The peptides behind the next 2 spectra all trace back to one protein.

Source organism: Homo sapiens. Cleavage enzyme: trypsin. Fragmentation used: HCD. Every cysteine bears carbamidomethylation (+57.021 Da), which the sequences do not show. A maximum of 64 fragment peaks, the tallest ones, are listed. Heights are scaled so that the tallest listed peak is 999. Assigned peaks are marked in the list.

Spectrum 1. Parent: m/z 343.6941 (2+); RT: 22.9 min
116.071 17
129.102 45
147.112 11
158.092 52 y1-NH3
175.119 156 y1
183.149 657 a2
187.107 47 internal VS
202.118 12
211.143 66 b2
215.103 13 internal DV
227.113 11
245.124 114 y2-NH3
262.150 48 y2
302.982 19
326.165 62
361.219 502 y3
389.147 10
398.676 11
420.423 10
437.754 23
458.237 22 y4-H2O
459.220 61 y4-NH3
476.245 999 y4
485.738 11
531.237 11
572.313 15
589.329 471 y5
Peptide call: PIDVSR [confident]

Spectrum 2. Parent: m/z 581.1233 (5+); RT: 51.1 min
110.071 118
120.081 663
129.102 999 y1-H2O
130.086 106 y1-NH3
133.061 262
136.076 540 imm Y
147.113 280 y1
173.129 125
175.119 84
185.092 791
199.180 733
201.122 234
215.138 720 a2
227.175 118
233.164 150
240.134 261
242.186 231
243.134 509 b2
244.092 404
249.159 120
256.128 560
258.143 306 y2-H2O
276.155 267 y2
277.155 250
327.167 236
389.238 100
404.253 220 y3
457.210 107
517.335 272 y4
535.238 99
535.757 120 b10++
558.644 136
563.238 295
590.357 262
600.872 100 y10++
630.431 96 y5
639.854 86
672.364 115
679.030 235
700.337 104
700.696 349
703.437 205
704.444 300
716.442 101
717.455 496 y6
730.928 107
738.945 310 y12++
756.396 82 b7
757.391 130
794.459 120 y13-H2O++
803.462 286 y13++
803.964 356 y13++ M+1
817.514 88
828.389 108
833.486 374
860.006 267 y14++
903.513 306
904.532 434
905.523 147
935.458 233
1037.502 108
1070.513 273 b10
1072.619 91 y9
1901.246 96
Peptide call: LEQKGAEADQIIEYLKQQVSLLKEK [confident]

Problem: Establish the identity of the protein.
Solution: Aminoacyl tRNA synthase complex-interacting multifunctional protein 1 (AIMP1, Q12904).

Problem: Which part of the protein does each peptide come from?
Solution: LEQKGAEADQIIEYLKQQVSLLKEK (11-35), PIDVSR (149-154).

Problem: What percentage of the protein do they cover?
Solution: 10% of the sequence (31 out of 312 residues).